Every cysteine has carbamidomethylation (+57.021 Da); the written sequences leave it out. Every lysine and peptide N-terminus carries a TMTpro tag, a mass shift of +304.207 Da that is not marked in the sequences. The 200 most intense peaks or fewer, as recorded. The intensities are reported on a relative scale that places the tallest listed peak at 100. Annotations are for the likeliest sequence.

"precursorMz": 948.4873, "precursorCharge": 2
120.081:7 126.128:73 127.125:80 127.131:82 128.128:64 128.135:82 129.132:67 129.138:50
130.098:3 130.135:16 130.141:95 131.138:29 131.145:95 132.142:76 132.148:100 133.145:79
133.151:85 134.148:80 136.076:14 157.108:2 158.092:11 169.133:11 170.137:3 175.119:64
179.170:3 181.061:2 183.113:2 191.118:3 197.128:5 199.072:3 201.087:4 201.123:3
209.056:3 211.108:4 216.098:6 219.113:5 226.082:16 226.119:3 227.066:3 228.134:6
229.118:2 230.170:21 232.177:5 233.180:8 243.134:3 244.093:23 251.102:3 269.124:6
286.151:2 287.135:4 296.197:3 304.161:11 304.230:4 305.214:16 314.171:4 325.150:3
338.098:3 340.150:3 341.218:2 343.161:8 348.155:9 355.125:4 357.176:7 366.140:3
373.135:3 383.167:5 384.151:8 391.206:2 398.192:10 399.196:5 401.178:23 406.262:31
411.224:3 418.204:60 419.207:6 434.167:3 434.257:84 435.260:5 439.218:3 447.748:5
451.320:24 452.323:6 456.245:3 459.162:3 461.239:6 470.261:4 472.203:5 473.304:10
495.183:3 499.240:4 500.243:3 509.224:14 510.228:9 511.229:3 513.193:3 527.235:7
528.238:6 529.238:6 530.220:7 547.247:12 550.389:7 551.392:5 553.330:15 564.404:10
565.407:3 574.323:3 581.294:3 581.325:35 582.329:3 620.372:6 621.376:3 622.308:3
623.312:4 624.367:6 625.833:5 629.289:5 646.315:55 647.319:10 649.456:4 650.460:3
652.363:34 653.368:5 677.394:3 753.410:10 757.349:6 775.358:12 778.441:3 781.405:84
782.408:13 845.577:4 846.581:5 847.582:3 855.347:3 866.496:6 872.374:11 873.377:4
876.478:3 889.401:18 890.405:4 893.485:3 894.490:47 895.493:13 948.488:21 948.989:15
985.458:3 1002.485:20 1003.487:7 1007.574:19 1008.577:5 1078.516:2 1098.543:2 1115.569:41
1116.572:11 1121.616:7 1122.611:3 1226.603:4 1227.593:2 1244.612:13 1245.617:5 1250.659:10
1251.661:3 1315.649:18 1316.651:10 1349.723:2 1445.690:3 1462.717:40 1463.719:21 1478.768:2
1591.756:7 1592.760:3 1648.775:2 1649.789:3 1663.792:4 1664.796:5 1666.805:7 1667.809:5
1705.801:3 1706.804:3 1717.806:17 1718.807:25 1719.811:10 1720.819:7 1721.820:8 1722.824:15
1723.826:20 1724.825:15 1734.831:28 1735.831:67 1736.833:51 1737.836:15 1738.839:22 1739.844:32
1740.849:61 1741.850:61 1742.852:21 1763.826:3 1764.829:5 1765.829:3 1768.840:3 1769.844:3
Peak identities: y1 +R at 175.119; y2 +E at 304.161; y3 +N at 418.204; y4 +E at 547.247; y5 +V at 646.315; y6 +E at 775.358; y7 +N at 889.401; y8 +L at 1002.485; y9 +L at 1115.569; y10 +E at 1244.612; y11 +A at 1315.649; y12 +F at 1462.717; b1 +E at 434.257; b2 +F at 581.325; b3 +A at 652.363; b4 +E at 781.405; b5 +L at 894.490; b6 +L at 1007.574; b7 +N at 1121.616; b8 +E at 1250.659; b9 +V at 1349.723; b10 +E at 1478.768; y1-H2O at 157.108; y1-NH3 at 158.092; y2-H2O at 286.151; y2-NH3 at 287.135; y3-NH3 at 401.178; y4-H2O at 529.238; y4-NH3 at 530.220; y5-NH3 at 629.289; y6-H2O at 757.349; y7-NH3 at 872.374; y8-NH3 at 985.458; y9-NH3 at 1098.543; y10-H2O at 1226.603; y12-NH3 at 1445.690; b5-H2O at 876.478; a1 at 406.262; a2 at 553.330; a3 at 624.367; a4 at 753.410; a5 at 866.496; precursor 2+ at 948.488; int(FA-CO) at 191.118; int(AE) at 201.087; int(EV-CO) at 201.123; int(EV-H2O) at 211.108; int(NE-CO) at 216.098; int(FA) at 219.113; int(NE-H2O) at 226.082; int(LN) at 228.134; int(EV) at 229.118; int(EL) at 243.134; int(NE) at 244.093; int(AEL) at 314.171; int(NEV-H2O) at 325.150; int(LLN) at 341.218; int(NEV) at 343.161; int(FAE) at 348.155; int(ENE-H2O) at 355.125; int(LNE) at 357.176; int(ENE) at 373.135; int(LNEV) at 456.245; int(FAEL) at 461.239; int(ELLN) at 470.261; int(NEVE) at 472.203; Imm-F at 120.081; cleaved tag at 305.214; reporter ion at 126.128; reporter ion at 127.125; reporter ion at 127.131; reporter ion at 128.128; reporter ion at 128.135; reporter ion at 129.132; reporter ion at 129.138; reporter ion at 130.135; reporter ion at 130.141; reporter ion at 131.138; reporter ion at 131.145; reporter ion at 132.142; reporter ion at 132.148; reporter ion at 133.145; reporter ion at 133.151; reporter ion at 134.148; y3 isotope at 419.207; b1 isotope at 435.260; b2 isotope at 582.329; y5 isotope at 647.319; b3 isotope at 653.368; b4 isotope at 782.408; y7-NH3 isotope at 873.377; y7 isotope at 890.405; b5 isotope at 895.493; precursor 2+ isotope at 948.989; y8 isotope at 1003.487; b6 isotope at 1008.577; y9 isotope at 1116.572; b7 isotope at 1122.611; y10 isotope at 1245.617; b8 isotope at 1251.661; y11 isotope at 1316.651; y12 isotope at 1463.719
Peptide call: EFAELLNEVENER
Est. probability: 99%
Other contenders: none
Calculated mass: 1894.9597 Da
Precursor mass error: +0.2 ppm
Bond coverage: 12 of 12
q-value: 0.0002
Protein: Oligophrenin-1 (Ophn1, P0CAX5)
Organism: Rattus norvegicus
Measured neutral mass: 1894.960 Da
Order not fixed by the main ion series: none

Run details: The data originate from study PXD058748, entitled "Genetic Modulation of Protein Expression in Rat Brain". The specimen is from Rattus norvegicus. Recorded for this sample: material: whole brain. The proteins had been digested by trypsin. Which instrument and fragmentation? Orbitrap Fusion and HCD.